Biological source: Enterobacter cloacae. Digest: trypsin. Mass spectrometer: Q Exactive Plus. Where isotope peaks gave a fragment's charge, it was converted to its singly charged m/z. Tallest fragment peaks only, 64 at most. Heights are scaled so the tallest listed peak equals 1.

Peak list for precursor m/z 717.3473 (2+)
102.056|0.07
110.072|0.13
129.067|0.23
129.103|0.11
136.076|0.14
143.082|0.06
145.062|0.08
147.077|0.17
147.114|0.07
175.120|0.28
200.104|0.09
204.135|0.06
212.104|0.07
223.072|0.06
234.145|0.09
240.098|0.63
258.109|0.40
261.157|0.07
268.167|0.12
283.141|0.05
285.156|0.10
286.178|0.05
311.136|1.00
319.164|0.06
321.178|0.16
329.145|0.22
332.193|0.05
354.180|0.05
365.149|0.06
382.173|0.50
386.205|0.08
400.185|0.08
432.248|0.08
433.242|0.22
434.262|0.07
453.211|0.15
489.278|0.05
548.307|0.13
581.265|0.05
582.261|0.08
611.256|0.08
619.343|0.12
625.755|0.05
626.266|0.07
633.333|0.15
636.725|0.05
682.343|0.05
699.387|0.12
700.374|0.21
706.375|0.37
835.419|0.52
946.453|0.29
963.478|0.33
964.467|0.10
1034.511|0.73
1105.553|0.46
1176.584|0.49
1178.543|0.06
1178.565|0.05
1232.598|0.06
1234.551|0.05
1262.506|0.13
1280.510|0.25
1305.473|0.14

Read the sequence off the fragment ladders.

The precursor's neutral mass is 1432.680 Da, given m/z 717.3473 and charge 2+.

y-ion series, C-terminus onward, starting at 19.018 (water plus a proton):
y1 147.114: +128.096 = K
y2 234.145: +87.031 = S
y3 321.178: +87.033 = S
y4 434.262: +113.084 = L/I
y5 548.307: +114.045 = N
y6 619.343: +71.036 = A
y7 706.375: +87.032 = S
y8 835.419: +129.044 = E
y9 963.478: +128.059 = Q
y10 1034.511: +71.033 = A
y11 1105.553: +71.042 = A
y12 1176.584: +71.031 = A
Subtract the last y ion from the whole peptide (MH+): 257.10 = a mass that would fit A + W, or C(+57.02) + P, or E + Q

b series (read from the N-terminus; start 1.007, a proton):
b2 258.109: +257.102 = a mass that would fit A + W, or C(+57.02) + P, or E + Q
b3 329.145: +71.036 = A
b4 400.185: +71.040 = A

That gives (257.102 Da)AAAQESANLSSK; these steps do not settle the rest. Leu and Ile weigh the same, so both are written L.

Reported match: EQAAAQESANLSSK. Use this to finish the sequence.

257.102 Da is EQ, whose residues add up to 257.101.
The whole peptide comes to 1432.679 Da, against 1432.680 measured.

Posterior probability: 0.99
Peak annotations: 147.11 y1, 234.15 y2, 321.18 y3, 434.26 y4, 548.31 y5, 619.34 y6, 706.38 y7, 835.42 y8, 963.48 y9, 1034.51 y10, 1105.55 y11, 1176.58 y12, 258.11 b2, 329.15 b3, 400.19 b4, 129.10 y1-H2O, 946.45 y9-NH3, 240.10 b2-H2O, 311.14 b3-H2O, 382.17 b4-H2O, 453.21 b5-H2O, 581.27 b6-H2O, 102.06 a1, 143.08 int. AA, 200.10 int. QA, 386.21 int. SANL